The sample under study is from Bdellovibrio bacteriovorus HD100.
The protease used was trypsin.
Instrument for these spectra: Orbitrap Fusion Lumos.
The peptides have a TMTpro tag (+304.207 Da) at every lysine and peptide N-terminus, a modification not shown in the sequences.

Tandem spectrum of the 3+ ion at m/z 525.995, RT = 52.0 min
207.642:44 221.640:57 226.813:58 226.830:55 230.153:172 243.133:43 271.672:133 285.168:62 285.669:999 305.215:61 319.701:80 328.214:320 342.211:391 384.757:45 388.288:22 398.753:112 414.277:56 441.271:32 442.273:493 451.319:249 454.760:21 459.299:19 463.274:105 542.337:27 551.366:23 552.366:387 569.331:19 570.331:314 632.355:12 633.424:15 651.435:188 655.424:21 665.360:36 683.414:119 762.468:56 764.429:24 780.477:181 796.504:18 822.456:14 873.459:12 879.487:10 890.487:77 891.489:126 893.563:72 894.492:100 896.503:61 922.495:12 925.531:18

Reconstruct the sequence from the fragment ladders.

The precursor ion (m/z 525.995, charge 3+) has a neutral mass of 1574.963 Da.

y series from the C-terminal end, starting value H2O + H+ (19.018):
y1 451.319: +432.301 = K(+304.21)
y2 552.366: +101.047 = T
y3 651.435: +99.069 = V
y4 780.477: +129.042 = E
y5 893.563: +113.086 = L/I
Final y -> MH+: 682.41 = an unresolved gap

b ions, from the N-terminus, starting at a proton (1.007):
b1 442.273: +441.266 = H with the terminal +304.21
b2 570.331: +128.058 = Q
b3 683.414: +113.083 = L/I
b4 796.504: +113.090 = L/I

HQIIEVTK matches; calculated mass 1574.964 Da. Telling L from I takes more than these masses.

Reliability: 99%
Fragment ions:
  285.67 b2++
  442.27 b1
  342.21 b3++
  552.37 y2
  570.33 b2
  451.32 y1
  651.44 y3
  780.48 y4
  683.41 b3
  398.75 b4++
  463.27 b5++
  893.56 y5
  305.22 intact tag
  221.64 b1++
  414.28 a1
  762.47 y4-H2O
  243.13 int. IE
  542.34 a2
  655.42 a3
  454.76 b5-NH3++
  796.50 b4
  633.42 y3-H2O